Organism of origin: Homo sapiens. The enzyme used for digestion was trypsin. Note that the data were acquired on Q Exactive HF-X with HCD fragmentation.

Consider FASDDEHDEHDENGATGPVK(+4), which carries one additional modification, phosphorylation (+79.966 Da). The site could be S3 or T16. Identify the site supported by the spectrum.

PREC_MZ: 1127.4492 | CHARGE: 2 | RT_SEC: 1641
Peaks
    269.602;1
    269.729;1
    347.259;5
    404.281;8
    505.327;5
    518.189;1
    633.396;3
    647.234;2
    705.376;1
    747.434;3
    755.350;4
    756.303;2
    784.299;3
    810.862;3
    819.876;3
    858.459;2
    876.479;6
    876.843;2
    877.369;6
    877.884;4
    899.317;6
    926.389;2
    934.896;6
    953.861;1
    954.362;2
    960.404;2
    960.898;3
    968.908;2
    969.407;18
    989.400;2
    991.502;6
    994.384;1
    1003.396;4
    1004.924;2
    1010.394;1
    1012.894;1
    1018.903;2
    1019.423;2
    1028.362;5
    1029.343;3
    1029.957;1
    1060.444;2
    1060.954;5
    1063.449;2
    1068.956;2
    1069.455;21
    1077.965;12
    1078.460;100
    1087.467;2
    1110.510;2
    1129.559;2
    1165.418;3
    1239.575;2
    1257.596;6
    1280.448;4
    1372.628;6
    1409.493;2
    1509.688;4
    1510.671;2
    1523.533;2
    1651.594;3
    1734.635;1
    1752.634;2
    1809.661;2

S3 is the site: FAS(ph)DDEHDEHDENGATGPVK(+4). The signal assigned to y17^2 at 934.896, y10 at 991.502 and y13 at 1372.628 is compatible with S3 and not with T16.

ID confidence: near certain, 99%
Peak identities:
347.259,y3
404.281,y4
505.327,y5
518.189,b5-98
633.396,y7
647.234,b6-98
747.434,y8
755.350,y14^2
784.299,b7-98
810.862,y15-18^2
819.876,y15^2
858.459,y9-18
876.479,y9
877.369,y16^2
899.317,b8-98
926.389,y17-17^2
934.896,y17^2
953.861,b18-98^2
954.362,b18-98^2+i
969.407,y18-98^2
991.502,y10
1003.396,b19-98^2
1004.924,y19-98^2
1028.362,b9-98
1078.460,precursor-98^2
1165.418,b10-98
1239.575,y12-18
1257.596,y12
1280.448,b11-98
1372.628,y13
1409.493,b12-98
1509.688,y14
1523.533,b13-98
1651.594,b15-98
1752.634,b16-98
1809.661,b17-98